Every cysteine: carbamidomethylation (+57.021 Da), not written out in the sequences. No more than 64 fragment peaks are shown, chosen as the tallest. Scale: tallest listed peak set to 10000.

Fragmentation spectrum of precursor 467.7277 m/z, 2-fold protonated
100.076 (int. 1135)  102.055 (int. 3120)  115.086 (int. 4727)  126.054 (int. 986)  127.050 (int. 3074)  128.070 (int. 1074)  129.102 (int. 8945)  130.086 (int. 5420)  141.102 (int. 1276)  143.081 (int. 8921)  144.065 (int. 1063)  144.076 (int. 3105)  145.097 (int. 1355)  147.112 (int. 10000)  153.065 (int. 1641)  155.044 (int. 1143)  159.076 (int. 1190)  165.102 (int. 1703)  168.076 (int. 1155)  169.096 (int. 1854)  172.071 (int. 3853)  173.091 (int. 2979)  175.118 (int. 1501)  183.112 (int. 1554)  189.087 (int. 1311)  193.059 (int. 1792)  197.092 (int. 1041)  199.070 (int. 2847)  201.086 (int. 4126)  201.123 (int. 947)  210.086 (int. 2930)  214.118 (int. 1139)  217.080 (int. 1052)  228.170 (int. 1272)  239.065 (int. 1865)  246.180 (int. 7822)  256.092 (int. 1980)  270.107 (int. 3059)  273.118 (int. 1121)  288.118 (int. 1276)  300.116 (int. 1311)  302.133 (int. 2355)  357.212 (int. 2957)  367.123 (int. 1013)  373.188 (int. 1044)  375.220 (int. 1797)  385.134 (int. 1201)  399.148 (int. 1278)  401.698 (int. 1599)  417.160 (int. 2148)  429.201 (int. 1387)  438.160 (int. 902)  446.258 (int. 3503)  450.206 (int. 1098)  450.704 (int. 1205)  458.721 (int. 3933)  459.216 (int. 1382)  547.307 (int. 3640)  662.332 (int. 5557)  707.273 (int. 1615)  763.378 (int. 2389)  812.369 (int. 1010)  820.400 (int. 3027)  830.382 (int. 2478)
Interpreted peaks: immonium E = 102.055; y1-H2O = 129.102; y1-NH3 = 130.086; a2 = 144.076; TA-CO internal = 145.097; y1 = 147.112; b2-NH3 = 155.044; GT internal = 159.076; b2 = 172.071; TA internal = 173.091; TD-CO internal = 189.087; TD-H2O internal = 199.070; AE internal = 201.086; TD internal = 217.080; y2-H2O = 228.170; y2 = 246.180; b3-NH3 = 256.092; DTA-H2O internal = 270.107; b3 = 273.118; DTA internal = 288.118; TAE internal = 302.133; y3-H2O = 357.212; y7-H2O++ = 373.188; y3 = 375.220; y8-H2O++ = 401.698; DTAE internal = 417.160; y4 = 446.258; p-H2O++ = 458.721; p-NH3++ = 459.216; y5 = 547.307; y6 = 662.332; y7 = 763.378; y8 = 820.400
Best hit: NGTDTAEVK
Certainty: 0.99
PTMs: none
Formula: C37H63N11O17
Theoretical neutral mass: 933.4403 Da
Share of listed intensity explained: 65%
Bond coverage: 8 of 8
Protein match: non-specific serine/threonine protein kinase (bma-unc-22, A0A0K0JSP5)
Position in protein: 2951-2959
Species: Brugia malayi

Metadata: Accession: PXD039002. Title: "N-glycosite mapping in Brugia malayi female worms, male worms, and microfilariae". Sample species: Brugia malayi. The sample: material: whole worms; time: adult male; treatment: PNGase F deglycosylation in 18O water; extract: total tryptic peptides (no enrichment). Enzymatic digestion was performed using trypsin. Acquisition instrument: Q Exactive.